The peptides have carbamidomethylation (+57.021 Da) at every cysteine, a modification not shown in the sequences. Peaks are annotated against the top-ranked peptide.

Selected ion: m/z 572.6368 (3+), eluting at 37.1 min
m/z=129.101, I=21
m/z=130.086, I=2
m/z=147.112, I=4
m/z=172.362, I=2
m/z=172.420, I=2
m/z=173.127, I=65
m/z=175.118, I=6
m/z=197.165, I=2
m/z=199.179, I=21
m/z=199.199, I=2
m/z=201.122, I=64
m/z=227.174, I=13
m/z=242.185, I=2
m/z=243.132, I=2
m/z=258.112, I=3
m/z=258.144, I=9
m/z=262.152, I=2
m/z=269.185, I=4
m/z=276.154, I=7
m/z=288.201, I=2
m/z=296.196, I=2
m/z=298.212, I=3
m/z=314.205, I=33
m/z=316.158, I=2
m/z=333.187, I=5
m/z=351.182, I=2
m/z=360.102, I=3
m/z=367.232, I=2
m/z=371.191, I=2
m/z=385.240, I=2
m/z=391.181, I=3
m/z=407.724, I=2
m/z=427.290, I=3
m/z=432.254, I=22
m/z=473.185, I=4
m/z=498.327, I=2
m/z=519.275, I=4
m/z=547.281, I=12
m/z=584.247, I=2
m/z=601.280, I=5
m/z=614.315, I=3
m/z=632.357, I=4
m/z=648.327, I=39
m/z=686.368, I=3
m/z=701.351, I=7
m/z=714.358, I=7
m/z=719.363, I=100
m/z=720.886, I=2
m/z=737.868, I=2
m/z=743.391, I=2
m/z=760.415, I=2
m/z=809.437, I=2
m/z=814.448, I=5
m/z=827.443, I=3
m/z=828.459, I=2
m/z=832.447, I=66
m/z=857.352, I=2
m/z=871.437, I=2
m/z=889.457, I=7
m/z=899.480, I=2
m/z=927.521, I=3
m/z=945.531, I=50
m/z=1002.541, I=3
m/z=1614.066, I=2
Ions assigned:
y1-18 129.101
y1-17 130.086
y1 147.112
b2 242.185
y2-18 258.144
y2 276.154
y3 391.181
y4 519.275
b5-17 584.247
b5 601.280
y5 632.357
a6 686.368
b6 714.358
b12^2 720.886
y12^2 737.868
y6-17 743.391
y6 760.415
b7-18 809.437
b7 827.443
y7-18 871.437
y7 889.457
y8 1002.541
Shortlist:
1. KIDDELIEQIKDEK | 90%
Formula: C74H126N18O28; Error: -6.0 ppm; Intensity explained: 15%; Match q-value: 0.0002; Neutral mass: 1714.889 Da
Probable co-eluting peptide: SILLATDVASR/2 at m/z 573.33, with y1 175.118, b2 201.122, y2 262.152, b3 314.205, y3 333.187, b4 427.290, y4 432.254, b5 498.327, y5 547.281, y6 648.327, y7 719.363, y8 832.447, y9 945.531

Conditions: enzyme=trypsin. Note that the data were acquired on Orbitrap Exploris 480 with HCD fragmentation.